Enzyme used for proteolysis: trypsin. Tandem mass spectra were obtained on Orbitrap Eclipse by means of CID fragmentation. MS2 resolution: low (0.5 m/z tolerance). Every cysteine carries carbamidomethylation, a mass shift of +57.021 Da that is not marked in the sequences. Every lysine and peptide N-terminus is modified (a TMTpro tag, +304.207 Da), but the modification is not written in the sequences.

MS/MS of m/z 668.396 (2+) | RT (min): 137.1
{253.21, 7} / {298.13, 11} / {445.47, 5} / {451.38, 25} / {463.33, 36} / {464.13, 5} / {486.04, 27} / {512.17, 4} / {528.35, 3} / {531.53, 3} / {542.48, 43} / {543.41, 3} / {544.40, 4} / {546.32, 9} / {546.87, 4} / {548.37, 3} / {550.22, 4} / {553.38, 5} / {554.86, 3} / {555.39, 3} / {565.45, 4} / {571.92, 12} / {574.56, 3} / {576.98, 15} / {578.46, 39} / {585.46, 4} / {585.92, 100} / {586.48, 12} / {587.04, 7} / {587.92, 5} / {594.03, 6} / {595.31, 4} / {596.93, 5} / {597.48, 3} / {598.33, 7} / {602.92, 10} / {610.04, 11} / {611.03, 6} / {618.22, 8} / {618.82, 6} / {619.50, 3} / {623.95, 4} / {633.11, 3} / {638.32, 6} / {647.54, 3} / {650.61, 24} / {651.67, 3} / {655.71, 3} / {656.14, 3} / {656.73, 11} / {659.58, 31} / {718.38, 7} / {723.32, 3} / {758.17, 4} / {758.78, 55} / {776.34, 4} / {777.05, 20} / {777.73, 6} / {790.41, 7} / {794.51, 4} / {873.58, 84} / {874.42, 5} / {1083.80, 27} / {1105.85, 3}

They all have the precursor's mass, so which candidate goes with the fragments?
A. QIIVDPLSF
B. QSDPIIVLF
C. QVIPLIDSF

Best fit: A
The counts of b and y ions that match are 9 for A, 0 for B and 3 for C.

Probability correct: 0.98
Peak assignments: y(2) (253.21); y(4) (463.33); y(5) (578.46); y(7) (790.41); b(2) (546.32); b(4) (758.78); b(5) (873.58); b(7) (1083.80); y(4)-H2O (445.47); b(2)-H2O (528.35); y(4) M+1 (464.13); b(5) M+1 (874.42)